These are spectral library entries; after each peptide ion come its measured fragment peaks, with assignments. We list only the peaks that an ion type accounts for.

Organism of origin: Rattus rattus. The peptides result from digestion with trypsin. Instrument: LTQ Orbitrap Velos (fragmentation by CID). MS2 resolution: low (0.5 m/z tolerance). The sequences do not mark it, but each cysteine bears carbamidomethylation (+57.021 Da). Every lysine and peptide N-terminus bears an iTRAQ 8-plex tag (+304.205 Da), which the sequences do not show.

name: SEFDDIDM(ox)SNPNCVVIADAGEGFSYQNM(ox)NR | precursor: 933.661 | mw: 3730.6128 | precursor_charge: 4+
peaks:
(289.22, 7) y2
(521.28, 12) b2
(550.26, 31) y4
(551.29, 7) y4 iso1
(661.37, 8) y5-NH3
(668.50, 8) b3
(678.42, 25) y5
(679.45, 11) y5 iso1
(783.53, 10) b4
(841.45, 39) y6
(842.48, 20) y6 iso1
(898.49, 30) b5
(899.56, 10) b5 iso1
(993.65, 7) b6-H2O
(1011.60, 56) b6
(1012.59, 33) b6 iso1
(1022.70, 12) b15++
(1075.44, 13) y8
(1114.78, 8) b17++
(1115.55, 11) y9-NH3
(1126.61, 26) b7
(1127.56, 14) b7 iso1
(1129.84, 100) y20++
(1132.57, 25) y9
(1133.55, 16) y9 iso1
(1186.92, 15) y21++
(1230.44, 9) y22++
(1273.56, 9) b8
(1457.64, 8) b10-NH3
(1474.73, 31) b10
(1475.67, 24) b10 iso1
Estimated probability: 0.99

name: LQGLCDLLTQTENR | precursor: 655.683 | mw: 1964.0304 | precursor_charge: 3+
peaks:
(289.28, 21) y2
(374.81, 7) y6++
(418.34, 49) b1 or y3
(422.49, 12) y7-H2O++
(478.88, 14) y8-H2O++
(496.43, 46) b6++
(501.25, 10) y4-H2O
(519.29, 70) y4
(520.26, 11) y4 iso1
(546.43, 23) b2
(547.34, 6) b2 iso1
(552.94, 69) b7++
(603.45, 20) b3
(609.34, 37) b8++
(629.37, 42) y5-H2O
(660.08, 24) b9++
(716.58, 35) b4
(717.59, 9) b4 iso1
(723.86, 8) b10++
(730.44, 42) y6-H2O
(748.45, 100) y6
(749.51, 23) y6 iso1
(765.55, 19) b11-H2O++ or y13-H2O++
(774.52, 29) y13++ or b11++
(830.26, 18) b12-H2O++
(839.26, 6) b12++
(843.53, 26) y7-H2O
(844.66, 18) y7-H2O iso1
(861.57, 21) y7
(862.61, 7) y7 iso1
(876.46, 12) b5
(991.63, 72) b6
(992.62, 22) b6 iso1
(1104.64, 51) b7
(1105.68, 23) b7 iso1
(1217.77, 16) b8
(1218.88, 7) b8 iso1
Estimated probability: 0.99